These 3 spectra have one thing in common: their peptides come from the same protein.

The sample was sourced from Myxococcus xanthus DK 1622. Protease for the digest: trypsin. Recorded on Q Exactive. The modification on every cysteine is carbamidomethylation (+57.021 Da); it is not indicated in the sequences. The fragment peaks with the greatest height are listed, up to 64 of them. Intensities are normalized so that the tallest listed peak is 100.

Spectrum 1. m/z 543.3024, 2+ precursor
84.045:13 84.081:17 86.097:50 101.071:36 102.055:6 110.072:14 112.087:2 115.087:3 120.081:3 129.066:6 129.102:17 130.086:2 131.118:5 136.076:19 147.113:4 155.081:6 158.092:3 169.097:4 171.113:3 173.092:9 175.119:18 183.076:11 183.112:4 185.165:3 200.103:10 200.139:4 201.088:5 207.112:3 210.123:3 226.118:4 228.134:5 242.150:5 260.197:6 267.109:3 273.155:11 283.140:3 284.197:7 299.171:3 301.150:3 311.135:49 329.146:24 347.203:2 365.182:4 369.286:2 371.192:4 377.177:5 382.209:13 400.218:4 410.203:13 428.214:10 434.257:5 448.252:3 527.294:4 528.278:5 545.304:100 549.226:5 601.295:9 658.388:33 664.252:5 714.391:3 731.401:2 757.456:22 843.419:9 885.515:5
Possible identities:
1. EAQVIPTATR (99%)
Ion assignments: [(175.119, "y1 +R"), (347.203, "y3 +AT"), (448.252, "y4 +T"), (545.304, "y5 +P"), (273.155, "y5^2+"), (658.388, "y6 +I"), (757.456, "y7 +V"), (885.515, "y8 +Q"), (201.088, "b2 +EA"), (329.146, "b3 +Q"), (428.214, "b4 +V"), (158.092, "y1-NH3"), (527.294, "y5-H2O"), (528.278, "y5-NH3"), (434.257, "y8-H2O^2+"), (183.076, "b2-H2O"), (311.135, "b3-H2O"), (410.203, "b4-H2O"), (102.055, "a1"), (173.092, "a2"), (301.150, "a3"), (400.218, "a4"), (200.103, "internal AQ"), (200.139, "internal QV-CO"), (228.134, "internal QV"), (299.171, "internal AQV"), (371.192, "internal PTAT"), (84.045, "imm E-H2O"), (86.097, "imm L/I"), (101.071, "imm Q"), (112.087, "imm R-NH3")]

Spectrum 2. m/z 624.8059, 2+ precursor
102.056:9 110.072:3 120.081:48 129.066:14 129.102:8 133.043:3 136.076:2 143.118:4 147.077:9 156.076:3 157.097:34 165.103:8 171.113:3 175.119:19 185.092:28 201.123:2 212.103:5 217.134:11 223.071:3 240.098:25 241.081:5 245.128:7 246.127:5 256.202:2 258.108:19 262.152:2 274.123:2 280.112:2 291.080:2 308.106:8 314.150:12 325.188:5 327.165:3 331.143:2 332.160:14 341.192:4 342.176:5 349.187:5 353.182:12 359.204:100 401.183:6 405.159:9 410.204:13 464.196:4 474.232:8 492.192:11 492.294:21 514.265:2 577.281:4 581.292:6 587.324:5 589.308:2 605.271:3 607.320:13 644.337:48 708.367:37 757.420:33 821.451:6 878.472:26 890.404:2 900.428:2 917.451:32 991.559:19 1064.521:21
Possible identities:
1. SPFCLGIDPSR (99%)
Ion assignments: [(175.119, "y1 +R"), (262.152, "y2 +S"), (359.204, "y3 +P"), (474.232, "y4 +D"), (644.337, "y6 +GI"), (757.420, "y7 +L"), (917.451, "y8 +C"), (1064.521, "y9 +F"), (581.292, "y10^2+ +P"), (185.092, "b2 +SP"), (332.160, "b3 +F"), (492.192, "b4 +C"), (605.271, "b5 +L"), (890.404, "b8 +GID"), (341.192, "y3-H2O"), (342.176, "y3-NH3"), (900.428, "y8-NH3"), (314.150, "b3-H2O"), (157.097, "a2"), (464.196, "a4"), (577.281, "a5"), (143.118, "internal LG-CO"), (171.113, "internal LG"), (217.134, "internal PF-CO"), (245.128, "internal PF"), (246.127, "internal CL-CO"), (274.123, "internal CL"), (280.112, "internal FC-CO"), (308.106, "internal FC"), (331.143, "internal CLG"), (405.159, "internal PFC"), (120.081, "imm F"), (133.043, "imm C(cam)")]
Looks chimeric with: EQLGITDGFIR, 2+, precursor 624.83. Ions: b2 258.108, y4 492.294, y5 607.320, y6 708.367, y7 821.451, y8 878.472, y9 991.559

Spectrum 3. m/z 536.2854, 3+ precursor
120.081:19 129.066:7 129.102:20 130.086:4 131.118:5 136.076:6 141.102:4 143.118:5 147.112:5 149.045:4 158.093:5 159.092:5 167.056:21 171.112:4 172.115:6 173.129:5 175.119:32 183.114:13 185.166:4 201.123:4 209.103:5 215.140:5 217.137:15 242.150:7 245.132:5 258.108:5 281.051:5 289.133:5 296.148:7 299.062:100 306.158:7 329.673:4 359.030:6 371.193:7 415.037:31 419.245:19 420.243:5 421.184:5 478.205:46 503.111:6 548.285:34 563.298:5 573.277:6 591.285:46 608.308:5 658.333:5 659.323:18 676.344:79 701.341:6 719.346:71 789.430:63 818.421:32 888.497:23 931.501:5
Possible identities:
1. HGPEGLQVLQELMR (99%)
Ion assignments: [(175.119, "y1 +R"), (306.158, "y2 +M"), (419.245, "y3 +L"), (548.285, "y4 +E"), (676.344, "y5 +Q"), (789.430, "y6 +L"), (888.497, "y7 +V"), (421.184, "b4"), (478.205, "b5 +G"), (591.285, "b6 +L"), (296.148, "b6^2+"), (719.346, "b7 +Q"), (818.421, "b8 +V"), (931.501, "b9 +L"), (158.093, "y1-NH3"), (289.133, "y2-NH3"), (658.333, "y5-H2O"), (659.323, "y5-NH3"), (329.673, "y5-H2O^2+"), (573.277, "b6-H2O"), (701.341, "b7-H2O"), (563.298, "a6"), (143.118, "internal GL-CO"), (171.112, "internal GL"), (217.137, "internal LM-CO"), (242.150, "internal LQ"), (245.132, "internal LM"), (258.108, "internal QE"), (371.193, "internal LQE")]

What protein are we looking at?
Orotidine 5'-phosphate decarboxylase (pyrF, P24220).

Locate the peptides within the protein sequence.
SPFCLGIDPSR (19-29), HGPEGLQVLQELMR (72-85), EAQVIPTATR (246-255).

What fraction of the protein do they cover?
12% coverage, from 35 of 288 residues.